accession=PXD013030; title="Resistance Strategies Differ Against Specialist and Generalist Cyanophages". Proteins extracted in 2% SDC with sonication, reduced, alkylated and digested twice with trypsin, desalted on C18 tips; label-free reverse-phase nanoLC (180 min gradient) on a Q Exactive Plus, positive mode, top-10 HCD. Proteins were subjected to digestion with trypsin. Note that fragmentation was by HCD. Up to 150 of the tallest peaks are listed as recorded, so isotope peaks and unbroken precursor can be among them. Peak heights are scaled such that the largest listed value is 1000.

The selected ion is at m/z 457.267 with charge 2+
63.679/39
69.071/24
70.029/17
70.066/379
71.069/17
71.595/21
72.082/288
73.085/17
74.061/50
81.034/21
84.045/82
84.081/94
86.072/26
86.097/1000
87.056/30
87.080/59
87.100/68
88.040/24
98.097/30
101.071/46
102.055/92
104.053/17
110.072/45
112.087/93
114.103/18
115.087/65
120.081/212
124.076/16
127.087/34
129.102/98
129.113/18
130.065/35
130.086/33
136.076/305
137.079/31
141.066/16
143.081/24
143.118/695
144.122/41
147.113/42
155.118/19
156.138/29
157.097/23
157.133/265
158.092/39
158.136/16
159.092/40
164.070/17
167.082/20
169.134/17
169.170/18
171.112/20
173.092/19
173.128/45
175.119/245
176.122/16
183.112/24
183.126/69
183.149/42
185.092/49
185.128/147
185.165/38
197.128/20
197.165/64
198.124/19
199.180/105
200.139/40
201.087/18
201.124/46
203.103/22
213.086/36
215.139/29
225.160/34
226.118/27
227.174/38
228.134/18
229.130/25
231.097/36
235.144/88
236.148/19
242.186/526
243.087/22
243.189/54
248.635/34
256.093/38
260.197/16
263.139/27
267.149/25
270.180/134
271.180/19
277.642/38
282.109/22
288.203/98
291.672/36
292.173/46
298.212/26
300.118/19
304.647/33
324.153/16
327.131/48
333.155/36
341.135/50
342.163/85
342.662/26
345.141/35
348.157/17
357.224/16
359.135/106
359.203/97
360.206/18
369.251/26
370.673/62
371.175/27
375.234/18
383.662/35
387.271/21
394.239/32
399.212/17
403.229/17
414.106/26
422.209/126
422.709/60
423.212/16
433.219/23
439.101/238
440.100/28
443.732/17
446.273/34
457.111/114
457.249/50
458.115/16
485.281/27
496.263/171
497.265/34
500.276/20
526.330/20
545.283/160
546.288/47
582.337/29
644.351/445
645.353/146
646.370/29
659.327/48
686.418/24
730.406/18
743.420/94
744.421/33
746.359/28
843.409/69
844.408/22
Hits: {"(cam)-LVVWPSR": "80%", "something unlisted": "20%"}
Fragment annotation: 70.066 is imm P; 71.069 is imm P M+1; 72.082 is imm V; 73.085 is imm V M+1; 86.097 is imm L/I; 87.100 is imm L/I M+1; 112.087 is imm R-NH3; 129.113 is imm R; 143.118 is a(1); 144.122 is a(1) M+1; 157.097 is internal PS-CO; 158.092 is y(1)-NH3; 159.092 is imm W; 167.082 is internal PS-H2O; 171.112 is b(1); 175.119 is y(1); 176.122 is y(1) M+1; 185.092 is internal PS; 242.186 is a(2); 243.189 is a(2) M+1; 270.180 is b(2); 359.203 is y(3); 360.206 is y(3) M+1; 369.251 is b(3); 545.283 is y(4); 546.288 is y(4) M+1; 644.351 is y(5); 645.353 is y(5) M+1; 743.420 is y(6); 744.421 is y(6) M+1